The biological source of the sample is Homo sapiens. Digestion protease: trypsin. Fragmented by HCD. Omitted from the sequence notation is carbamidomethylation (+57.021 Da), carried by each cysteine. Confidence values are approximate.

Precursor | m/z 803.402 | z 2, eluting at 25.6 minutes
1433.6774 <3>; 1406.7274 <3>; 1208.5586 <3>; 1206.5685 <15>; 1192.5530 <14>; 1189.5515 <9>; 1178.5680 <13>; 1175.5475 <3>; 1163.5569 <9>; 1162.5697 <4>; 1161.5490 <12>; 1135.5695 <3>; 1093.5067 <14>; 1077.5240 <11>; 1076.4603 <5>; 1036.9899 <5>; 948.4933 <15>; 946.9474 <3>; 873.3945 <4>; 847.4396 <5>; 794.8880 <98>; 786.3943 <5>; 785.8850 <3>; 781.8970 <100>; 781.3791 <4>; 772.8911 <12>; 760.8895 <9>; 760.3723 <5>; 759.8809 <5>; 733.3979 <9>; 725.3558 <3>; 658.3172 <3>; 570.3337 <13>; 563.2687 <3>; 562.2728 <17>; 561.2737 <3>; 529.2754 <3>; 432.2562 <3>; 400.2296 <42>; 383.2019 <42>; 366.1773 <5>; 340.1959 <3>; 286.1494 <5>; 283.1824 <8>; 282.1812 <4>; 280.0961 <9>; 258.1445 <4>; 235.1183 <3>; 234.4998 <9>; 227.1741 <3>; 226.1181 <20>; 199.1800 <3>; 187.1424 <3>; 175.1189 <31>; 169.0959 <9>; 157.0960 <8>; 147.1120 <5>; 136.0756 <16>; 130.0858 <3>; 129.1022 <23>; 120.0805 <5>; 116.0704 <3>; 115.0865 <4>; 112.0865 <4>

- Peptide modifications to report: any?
  Yes, report carbamylation on the N-terminus.

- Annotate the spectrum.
  175.1189 y1 +R, 400.2296 y3 +PQ, 570.3337 y5 +GI, 733.3979 y6 +Y, 847.4396 y7 +N, 948.4933 y8 +T, 1077.5240 y9 +E, 1192.5530 y10 +D, 725.3558 y12 2+ +TR, 157.0960 b1 +(+43.01)-L, 258.1445 b2 +T, 529.2754 b4 +RD, 658.3172 b5 +E, 873.3945 b7 +TN, 1093.5067 b9 +YG, 1206.5685 b10 +I, 286.1494 y2-NH3, 383.2019 y3-NH3, 1175.5475 y10-NH3, 1076.4603 b9-NH3, 1189.5515 b10-NH3, 129.1022 a1, 794.8880 precursor-NH3 2+, 226.1181 PQ internal, 112.0865 imm(R-NH3), 136.0756 imm(Y)

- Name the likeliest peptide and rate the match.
  1. (+43.01)-LTRDETNYGIPQR [99%]

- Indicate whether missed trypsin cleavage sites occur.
  1 skipped, after R3.

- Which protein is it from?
  Small ribosomal subunit protein RACK1 (RACK1, P63244), residues 45 to 57.

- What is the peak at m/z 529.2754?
  The ion b4 gives the peak at m/z 529.2754; it corresponds to the first 4 residues (LTRD), charge 1+.

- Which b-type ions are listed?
  b1, b2, b4, b5, b7, b9 and b10.